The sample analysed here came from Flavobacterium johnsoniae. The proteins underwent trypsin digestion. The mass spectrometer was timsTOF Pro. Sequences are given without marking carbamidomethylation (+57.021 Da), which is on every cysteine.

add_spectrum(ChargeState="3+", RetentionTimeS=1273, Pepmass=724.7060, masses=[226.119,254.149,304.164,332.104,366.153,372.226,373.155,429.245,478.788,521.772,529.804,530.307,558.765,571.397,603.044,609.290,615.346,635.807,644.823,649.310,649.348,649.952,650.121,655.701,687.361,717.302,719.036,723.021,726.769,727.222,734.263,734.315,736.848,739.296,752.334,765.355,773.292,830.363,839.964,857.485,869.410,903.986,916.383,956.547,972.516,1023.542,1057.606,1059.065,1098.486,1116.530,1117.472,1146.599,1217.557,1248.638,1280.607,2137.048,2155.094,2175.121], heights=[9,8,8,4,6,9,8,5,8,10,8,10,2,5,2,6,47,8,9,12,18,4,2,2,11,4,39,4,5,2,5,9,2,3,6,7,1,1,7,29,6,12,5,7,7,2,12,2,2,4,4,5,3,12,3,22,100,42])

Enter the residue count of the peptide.
It contains 18 residues.

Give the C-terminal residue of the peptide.
The residue is arginine (R).

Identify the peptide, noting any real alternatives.
NNHEKEYTVTVNKPITER
Match probability: 99%

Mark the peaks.
y2 +ER	304.164
y5 +PIT	615.346
y6 2+ +K	372.226
y7 +N	857.485
y7 2+	429.245
y8 +V	956.547
y8 2+	478.788
y9 +T	1057.606
y15 2+	903.986
y16 2+ +H	972.516
b3 +NNH	366.153
b6 +EKE	752.334
b6-H2O	734.315
b9-NH3	1098.486
b11-H2O 2+	649.310
precursor-NH3 3+	719.036

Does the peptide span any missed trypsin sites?
Number missed: 1, directly after K5.

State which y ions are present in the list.
y2, y5, y6, y7, y8, y9, y15 and y16.

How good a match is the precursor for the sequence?
The calculated value is m/z 724.7063, and the resulting error is -0.4 ppm.

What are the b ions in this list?
b3 and b6.